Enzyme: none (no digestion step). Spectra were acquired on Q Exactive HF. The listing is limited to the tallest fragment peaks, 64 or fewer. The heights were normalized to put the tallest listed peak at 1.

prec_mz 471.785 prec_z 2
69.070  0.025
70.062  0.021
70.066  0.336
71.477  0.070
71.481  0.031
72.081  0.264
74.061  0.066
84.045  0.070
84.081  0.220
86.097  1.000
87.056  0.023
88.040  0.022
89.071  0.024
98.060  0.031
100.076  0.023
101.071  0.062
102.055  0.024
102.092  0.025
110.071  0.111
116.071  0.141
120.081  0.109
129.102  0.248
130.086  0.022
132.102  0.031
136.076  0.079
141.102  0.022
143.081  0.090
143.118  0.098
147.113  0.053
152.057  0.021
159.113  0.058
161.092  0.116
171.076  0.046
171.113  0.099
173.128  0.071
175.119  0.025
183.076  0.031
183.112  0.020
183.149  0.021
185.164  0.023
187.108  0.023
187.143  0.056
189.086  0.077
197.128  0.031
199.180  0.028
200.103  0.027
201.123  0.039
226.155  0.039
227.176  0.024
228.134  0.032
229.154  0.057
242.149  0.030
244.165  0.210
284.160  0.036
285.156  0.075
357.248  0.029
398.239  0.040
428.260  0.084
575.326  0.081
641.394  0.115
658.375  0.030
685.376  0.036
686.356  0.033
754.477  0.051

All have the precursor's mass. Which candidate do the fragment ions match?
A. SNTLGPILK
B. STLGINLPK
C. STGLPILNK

B fits best. Compare the matched b and y ions: 2 for A, 7 for B and 5 for C.

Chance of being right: 0.99
Annotated peaks: 70.066 imm. P, 74.061 imm. T, 84.081 imm. K-17, 86.097 imm. L/I, 87.056 imm. N, 129.102 y1-18, 130.086 y1-17, 143.118 int LG-28, 147.113 y1, 161.092 a2, 171.076 b2-18, 171.113 int LG, 189.086 b2, 226.155 y2-18, 228.134 int IN, 244.165 y2, 284.160 b3-18, 285.156 int GIN, 357.248 y3, 398.239 int LGIN, 428.260 y8^2+, 641.394 y6, 754.477 y7